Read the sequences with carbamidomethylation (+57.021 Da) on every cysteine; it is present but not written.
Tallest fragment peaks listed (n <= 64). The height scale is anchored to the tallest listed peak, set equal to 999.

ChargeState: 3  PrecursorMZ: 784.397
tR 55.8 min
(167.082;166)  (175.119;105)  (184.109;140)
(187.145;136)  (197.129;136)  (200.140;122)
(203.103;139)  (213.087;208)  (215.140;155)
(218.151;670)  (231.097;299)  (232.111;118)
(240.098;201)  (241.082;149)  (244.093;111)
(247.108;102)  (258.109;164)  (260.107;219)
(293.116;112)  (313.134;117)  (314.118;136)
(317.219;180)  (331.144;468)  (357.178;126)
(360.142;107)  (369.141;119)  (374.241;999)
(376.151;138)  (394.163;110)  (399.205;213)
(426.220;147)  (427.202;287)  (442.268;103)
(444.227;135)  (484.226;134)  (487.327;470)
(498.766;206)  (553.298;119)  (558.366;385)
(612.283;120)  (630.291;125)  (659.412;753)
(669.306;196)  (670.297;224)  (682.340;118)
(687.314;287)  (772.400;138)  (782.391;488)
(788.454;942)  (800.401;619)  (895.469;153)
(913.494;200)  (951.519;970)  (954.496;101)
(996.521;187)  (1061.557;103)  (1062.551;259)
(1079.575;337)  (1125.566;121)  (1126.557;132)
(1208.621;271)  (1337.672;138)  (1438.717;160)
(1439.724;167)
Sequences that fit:
1. QMAIGEGLLTEEQYETAIGVAK [99%]
Elemental formula: C102H167N25O36S; Calculated mass: 2350.1726 Da; Explained intensity: 90%; Backbone bonds with an ion: 18 of 21; Organism: Gibberella zeae; Precursor neutral mass: 2350.169 Da; Residues the ladder does not order: Q1-M2, G5-E6, A21-K22
Annotation:
187.145: int. LT-CO
197.129: int. LT-H2O
200.140: y2-H2O
203.103: int. TE-CO
213.087: int. TE-H2O
215.140: int. LT
218.151: y2
231.097: int. TE
232.111: a2
240.098: int. EQ-H2O
244.093: int. GEG
258.109: int. EQ
260.107: b2
293.116: int. YE
313.134: b3-H2O
314.118: b3-NH3
317.219: y3
331.144: b3
357.178: int. IGEG
360.142: int. TEE
374.241: y4
376.151: int. YET-H2O
394.163: int. YET
426.220: b4-H2O
427.202: b4-NH3
444.227: b4
484.226: b5-NH3
487.327: y5
558.366: y6
612.283: b6-H2O
630.291: b6
659.412: y7
669.306: b7-H2O
670.297: b7-NH3
687.314: b7
772.400: a8
782.391: b8-H2O
788.454: y8
800.401: b8
895.469: b9-H2O
913.494: b9
951.519: y9
954.496: y18^2
996.521: b10-H2O
1061.557: y10-H2O
1062.551: y10-NH3
1079.575: y10
1125.566: b11-H2O
1126.557: b11-NH3
1208.621: y11
1337.672: y12
1438.717: y13
1439.724: y13 isotope

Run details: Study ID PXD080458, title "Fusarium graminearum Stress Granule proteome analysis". The sample analysed here came from Fusarium graminearum. The study characterises heat shock-induced stress granule-like structures in the wheat pathogen Fusarium graminearum, using purification followed by RNA-seq and proteomics. Proteins in the stress granule-enriched fraction were compared with whole-cell lysate under heat shock to find putative stress granule components, such as the mRNA export factor FgYra1. The sample: extract: stress granule-enriched fraction. The digest was prepared with trypsin. Run on Q Exactive.